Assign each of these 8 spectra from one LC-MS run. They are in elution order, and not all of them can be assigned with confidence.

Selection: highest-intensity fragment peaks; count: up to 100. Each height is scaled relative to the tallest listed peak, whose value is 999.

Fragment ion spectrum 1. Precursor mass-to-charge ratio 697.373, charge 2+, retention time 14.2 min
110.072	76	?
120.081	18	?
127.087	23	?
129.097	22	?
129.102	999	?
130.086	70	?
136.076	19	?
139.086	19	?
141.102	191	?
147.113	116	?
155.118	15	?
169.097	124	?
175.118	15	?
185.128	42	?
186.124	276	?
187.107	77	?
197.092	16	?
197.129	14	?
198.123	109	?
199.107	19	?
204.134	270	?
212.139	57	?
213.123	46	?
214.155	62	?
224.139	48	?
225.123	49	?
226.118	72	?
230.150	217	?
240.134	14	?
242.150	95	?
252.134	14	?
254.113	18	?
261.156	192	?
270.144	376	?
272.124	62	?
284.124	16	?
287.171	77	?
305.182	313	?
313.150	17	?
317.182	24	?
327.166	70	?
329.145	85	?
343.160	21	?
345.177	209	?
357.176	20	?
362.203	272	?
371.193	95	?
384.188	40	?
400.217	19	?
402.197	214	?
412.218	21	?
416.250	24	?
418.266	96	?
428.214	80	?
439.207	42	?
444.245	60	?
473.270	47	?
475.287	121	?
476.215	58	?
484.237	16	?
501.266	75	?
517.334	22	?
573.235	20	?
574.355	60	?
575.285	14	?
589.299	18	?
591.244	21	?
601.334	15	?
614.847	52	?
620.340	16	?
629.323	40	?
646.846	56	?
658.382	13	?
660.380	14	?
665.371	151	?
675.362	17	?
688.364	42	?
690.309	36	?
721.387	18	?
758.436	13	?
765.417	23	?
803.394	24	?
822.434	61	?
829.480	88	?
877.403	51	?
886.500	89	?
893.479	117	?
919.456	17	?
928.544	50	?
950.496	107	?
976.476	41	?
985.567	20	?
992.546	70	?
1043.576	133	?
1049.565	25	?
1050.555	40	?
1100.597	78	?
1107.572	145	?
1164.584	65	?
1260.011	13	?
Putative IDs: not identified

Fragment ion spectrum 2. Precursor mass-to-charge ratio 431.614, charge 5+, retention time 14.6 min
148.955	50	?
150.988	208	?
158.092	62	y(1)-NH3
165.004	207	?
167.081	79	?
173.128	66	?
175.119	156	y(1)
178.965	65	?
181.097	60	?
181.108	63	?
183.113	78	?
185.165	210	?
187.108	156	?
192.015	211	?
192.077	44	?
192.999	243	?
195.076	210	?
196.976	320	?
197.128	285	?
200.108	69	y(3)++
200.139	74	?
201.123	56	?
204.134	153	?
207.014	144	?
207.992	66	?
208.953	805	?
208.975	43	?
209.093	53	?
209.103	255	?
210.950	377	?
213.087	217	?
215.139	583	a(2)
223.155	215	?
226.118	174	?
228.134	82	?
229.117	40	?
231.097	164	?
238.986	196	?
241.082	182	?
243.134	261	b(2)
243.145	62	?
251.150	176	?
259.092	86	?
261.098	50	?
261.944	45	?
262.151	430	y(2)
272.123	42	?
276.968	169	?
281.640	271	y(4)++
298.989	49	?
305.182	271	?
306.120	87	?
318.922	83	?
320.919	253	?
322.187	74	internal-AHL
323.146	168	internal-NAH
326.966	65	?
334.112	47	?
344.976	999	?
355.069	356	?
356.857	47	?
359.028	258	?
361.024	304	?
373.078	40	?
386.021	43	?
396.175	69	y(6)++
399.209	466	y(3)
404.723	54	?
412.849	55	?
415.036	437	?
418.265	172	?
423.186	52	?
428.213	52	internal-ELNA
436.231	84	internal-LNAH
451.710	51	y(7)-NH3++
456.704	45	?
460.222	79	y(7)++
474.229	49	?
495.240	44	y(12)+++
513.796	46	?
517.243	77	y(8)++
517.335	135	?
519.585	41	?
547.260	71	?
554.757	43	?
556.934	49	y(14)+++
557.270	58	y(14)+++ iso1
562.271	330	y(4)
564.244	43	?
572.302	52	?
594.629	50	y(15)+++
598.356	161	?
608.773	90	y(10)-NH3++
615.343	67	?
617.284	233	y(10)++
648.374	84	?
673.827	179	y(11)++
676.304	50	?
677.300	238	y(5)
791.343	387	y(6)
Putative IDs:
  IEELNAHLAENKNDYHSR at M+1 (95%)

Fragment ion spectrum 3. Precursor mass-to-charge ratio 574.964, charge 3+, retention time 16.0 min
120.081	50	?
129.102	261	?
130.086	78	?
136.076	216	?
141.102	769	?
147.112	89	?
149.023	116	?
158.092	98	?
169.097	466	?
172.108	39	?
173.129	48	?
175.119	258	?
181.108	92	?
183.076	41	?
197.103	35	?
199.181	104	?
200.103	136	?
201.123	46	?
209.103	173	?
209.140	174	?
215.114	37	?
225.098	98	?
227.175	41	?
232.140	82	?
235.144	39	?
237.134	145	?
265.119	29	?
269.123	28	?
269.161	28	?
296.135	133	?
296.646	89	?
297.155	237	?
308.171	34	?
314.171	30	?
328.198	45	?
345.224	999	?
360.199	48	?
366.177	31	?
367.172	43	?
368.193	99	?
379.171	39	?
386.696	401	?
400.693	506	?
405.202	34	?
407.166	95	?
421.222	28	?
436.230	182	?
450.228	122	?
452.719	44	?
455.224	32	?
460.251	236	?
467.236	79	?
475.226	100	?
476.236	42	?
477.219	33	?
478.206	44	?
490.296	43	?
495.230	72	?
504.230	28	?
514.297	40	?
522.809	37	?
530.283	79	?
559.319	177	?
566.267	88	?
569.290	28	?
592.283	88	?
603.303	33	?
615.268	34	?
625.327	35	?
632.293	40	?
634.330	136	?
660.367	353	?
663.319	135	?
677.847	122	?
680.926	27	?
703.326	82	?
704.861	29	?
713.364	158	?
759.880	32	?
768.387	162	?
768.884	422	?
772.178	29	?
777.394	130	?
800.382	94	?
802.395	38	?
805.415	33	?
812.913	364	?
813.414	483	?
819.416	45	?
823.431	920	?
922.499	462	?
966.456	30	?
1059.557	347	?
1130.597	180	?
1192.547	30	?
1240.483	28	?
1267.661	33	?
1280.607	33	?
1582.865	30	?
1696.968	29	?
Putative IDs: unknown

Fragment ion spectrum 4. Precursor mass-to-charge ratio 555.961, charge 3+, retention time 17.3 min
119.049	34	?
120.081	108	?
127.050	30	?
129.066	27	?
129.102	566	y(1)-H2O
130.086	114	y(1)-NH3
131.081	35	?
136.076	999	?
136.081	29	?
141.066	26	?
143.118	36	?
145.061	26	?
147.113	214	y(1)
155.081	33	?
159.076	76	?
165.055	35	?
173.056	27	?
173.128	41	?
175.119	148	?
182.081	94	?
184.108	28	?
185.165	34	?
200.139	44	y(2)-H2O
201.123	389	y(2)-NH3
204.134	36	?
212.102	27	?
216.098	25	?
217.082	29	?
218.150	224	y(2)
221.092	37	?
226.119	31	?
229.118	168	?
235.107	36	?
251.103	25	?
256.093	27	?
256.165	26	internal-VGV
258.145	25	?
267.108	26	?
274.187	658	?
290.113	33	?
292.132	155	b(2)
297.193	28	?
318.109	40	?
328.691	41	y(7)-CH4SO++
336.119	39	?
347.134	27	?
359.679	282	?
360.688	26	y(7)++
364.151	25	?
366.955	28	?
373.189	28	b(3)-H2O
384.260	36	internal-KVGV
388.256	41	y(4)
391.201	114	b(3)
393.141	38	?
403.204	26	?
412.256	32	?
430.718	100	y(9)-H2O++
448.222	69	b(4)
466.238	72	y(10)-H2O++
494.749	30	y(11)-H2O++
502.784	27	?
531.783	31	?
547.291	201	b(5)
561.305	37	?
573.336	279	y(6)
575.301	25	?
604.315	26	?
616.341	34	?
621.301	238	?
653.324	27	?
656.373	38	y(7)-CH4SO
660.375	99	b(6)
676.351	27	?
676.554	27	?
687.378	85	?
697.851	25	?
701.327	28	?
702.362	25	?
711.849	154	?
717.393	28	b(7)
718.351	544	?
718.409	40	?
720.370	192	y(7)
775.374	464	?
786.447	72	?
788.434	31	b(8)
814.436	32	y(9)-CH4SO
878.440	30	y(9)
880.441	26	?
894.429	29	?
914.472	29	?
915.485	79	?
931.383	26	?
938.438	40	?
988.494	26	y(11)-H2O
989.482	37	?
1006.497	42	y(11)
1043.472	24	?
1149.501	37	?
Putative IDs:
  M[+31.9898]KVGVIGAGTM[+15.9949]GQGIAK (85%)

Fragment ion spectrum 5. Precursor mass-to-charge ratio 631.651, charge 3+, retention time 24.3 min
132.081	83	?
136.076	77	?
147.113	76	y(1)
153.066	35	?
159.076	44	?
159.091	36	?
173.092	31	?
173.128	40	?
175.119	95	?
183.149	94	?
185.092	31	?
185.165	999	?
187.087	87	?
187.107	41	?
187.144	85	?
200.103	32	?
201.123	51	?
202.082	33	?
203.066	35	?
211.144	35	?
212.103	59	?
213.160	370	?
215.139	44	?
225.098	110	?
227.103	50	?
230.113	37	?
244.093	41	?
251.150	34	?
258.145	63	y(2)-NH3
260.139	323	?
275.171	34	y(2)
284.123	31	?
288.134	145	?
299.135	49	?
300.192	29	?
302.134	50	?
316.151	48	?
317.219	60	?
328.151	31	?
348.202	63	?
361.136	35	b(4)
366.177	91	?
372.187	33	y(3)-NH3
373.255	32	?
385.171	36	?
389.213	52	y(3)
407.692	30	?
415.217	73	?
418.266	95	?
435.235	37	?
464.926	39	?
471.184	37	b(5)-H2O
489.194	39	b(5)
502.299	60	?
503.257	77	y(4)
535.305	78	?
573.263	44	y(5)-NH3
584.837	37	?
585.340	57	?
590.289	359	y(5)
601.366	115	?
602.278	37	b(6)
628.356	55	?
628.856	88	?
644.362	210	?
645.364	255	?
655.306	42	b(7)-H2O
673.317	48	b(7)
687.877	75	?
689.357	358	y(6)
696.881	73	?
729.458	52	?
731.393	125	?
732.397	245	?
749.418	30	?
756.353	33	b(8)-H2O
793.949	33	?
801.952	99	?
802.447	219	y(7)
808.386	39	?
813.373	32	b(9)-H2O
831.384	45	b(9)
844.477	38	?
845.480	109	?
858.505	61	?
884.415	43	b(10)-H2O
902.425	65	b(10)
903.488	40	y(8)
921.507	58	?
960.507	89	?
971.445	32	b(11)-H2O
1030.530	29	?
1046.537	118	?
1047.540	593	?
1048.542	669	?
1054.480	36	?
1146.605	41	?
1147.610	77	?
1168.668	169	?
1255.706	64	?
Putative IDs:
  SGTDQLATGASTLVSNNQK at M+1 (99%)

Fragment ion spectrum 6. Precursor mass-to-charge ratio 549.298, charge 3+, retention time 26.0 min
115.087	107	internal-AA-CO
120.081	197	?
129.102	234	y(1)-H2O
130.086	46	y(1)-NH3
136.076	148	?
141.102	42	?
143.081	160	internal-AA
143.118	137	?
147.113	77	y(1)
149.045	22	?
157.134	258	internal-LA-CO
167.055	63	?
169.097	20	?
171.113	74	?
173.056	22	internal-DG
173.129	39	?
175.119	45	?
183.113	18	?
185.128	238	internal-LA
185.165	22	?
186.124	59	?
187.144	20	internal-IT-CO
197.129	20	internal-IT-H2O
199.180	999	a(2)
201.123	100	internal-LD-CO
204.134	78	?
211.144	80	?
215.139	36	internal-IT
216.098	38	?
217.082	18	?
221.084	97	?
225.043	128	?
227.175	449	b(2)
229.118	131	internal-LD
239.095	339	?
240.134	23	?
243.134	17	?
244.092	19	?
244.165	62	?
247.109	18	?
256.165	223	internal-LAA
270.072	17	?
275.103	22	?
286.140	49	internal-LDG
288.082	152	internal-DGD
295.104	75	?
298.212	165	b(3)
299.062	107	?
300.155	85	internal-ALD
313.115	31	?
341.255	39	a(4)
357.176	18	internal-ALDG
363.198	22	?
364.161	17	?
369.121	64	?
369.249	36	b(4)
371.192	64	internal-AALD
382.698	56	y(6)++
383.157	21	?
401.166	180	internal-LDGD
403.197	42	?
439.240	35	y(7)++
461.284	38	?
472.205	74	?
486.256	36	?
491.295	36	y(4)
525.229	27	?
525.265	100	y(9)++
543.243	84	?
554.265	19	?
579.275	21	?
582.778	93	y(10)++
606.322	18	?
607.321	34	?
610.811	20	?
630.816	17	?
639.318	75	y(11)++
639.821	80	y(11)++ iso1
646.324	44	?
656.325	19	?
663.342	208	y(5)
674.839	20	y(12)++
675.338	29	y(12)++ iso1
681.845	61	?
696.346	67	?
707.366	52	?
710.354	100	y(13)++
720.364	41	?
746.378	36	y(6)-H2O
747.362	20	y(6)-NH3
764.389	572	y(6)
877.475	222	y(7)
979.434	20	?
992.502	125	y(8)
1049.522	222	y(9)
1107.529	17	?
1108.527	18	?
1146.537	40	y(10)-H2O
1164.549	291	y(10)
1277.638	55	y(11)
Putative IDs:
  ILAALDGDITD[+57.0215]STRK (70%)
  ILAALDGDITDSTRK[+57.0215] (5%)

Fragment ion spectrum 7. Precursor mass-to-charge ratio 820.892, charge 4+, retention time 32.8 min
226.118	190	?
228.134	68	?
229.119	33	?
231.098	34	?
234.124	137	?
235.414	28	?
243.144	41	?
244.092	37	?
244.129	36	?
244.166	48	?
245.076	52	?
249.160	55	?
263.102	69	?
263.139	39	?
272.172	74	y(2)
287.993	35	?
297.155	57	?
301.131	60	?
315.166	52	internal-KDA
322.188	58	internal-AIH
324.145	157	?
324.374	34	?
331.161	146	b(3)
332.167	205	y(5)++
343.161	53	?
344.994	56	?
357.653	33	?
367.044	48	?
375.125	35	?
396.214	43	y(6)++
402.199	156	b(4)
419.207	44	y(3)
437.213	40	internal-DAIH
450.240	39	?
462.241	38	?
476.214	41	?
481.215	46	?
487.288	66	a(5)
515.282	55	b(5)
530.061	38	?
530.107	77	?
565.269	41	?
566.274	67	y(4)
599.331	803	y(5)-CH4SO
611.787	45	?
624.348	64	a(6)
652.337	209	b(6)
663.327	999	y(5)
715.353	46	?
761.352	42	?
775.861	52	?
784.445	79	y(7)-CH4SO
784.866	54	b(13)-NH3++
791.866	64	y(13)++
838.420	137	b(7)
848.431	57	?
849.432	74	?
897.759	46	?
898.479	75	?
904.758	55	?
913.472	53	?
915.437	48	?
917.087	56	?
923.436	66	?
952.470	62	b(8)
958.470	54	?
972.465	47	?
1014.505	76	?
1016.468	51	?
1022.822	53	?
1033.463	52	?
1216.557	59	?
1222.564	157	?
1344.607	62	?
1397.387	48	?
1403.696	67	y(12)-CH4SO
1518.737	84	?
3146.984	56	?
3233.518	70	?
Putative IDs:
  SKDAIHWNFDENKIN[+0.9840]FVDEEGKPFM[+15.9949]PR (70%)
  SKDAIHWNFDENKINFVDEEGKPFM[+15.9949]PR at M+1 (10%)
  SKDAIHWNFDEN[+0.9840]KINFVDEEGKPFM[+15.9949]PR (5%)

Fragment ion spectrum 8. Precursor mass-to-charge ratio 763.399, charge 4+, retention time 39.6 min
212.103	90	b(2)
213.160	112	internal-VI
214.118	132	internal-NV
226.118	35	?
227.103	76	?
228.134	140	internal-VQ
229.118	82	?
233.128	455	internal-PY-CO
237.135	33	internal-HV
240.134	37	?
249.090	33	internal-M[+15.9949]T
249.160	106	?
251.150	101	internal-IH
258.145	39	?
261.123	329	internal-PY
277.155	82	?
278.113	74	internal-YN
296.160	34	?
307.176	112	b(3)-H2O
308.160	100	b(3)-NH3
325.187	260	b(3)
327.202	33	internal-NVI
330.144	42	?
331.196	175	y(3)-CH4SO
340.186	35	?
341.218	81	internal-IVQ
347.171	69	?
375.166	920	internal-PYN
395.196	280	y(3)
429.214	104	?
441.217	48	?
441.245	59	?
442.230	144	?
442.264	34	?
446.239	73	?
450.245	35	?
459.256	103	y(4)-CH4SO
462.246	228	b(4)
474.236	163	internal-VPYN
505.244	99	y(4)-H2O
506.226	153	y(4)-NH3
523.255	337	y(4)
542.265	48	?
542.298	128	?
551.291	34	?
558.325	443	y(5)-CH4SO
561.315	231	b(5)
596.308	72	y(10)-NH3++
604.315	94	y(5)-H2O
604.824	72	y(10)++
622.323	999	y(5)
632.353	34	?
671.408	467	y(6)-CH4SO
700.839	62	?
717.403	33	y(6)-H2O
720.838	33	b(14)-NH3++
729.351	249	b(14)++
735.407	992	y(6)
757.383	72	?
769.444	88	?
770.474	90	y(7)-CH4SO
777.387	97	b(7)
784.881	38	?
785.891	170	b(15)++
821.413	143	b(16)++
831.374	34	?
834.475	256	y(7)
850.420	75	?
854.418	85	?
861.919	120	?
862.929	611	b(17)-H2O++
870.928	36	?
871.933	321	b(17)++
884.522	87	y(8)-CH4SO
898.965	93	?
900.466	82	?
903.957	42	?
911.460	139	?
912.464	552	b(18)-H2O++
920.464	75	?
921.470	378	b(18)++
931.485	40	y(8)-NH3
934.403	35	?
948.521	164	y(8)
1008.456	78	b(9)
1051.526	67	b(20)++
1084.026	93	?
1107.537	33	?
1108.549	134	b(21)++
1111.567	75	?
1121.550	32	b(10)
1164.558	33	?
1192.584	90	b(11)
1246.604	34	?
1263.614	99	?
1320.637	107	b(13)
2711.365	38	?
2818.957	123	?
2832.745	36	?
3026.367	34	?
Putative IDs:
  NPIHVTDC[+57.0215]ALAGAHIATVPYNVIVQM[+15.9949]TK at M+1 (99%)

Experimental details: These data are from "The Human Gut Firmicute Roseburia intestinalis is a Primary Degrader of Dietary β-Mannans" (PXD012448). Sample source (organism): Roseburia intestinalis L1-82. Sample details: strain: L1-82; genome: PRJNA30005; medium: YCFA with 0.5% acetylated galactoglucomannan; time: mid-exponential phase. The digestion used trypsin. Instrument: Q Exactive (fragmentation by HCD).